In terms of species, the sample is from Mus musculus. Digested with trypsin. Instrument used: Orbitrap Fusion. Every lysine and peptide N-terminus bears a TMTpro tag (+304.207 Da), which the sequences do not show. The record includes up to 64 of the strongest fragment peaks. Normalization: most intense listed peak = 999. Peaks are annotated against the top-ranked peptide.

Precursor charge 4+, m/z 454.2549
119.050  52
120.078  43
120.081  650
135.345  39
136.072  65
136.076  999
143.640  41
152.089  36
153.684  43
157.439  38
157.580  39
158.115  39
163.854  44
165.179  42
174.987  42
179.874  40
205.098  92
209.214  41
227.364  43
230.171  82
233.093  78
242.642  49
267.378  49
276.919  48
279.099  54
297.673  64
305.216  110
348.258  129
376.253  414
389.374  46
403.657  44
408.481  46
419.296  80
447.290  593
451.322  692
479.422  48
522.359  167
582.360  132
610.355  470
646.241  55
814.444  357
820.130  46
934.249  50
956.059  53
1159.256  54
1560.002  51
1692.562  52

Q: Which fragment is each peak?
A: y1 +K = 451.32 | y2 +A = 522.36 | b1 +A = 376.25 | b2 +A = 447.29 | b3 +Y = 610.36 | b5 +FG = 814.44 | a1 = 348.26 | a2 = 419.30 | a3 = 582.36 | internal FG = 205.10 | internal YD = 279.10 | F immonium = 120.08 | Y immonium = 136.08 | cleaved tag = 305.22

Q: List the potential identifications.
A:
1) AAYFGVYDTAK [0.99]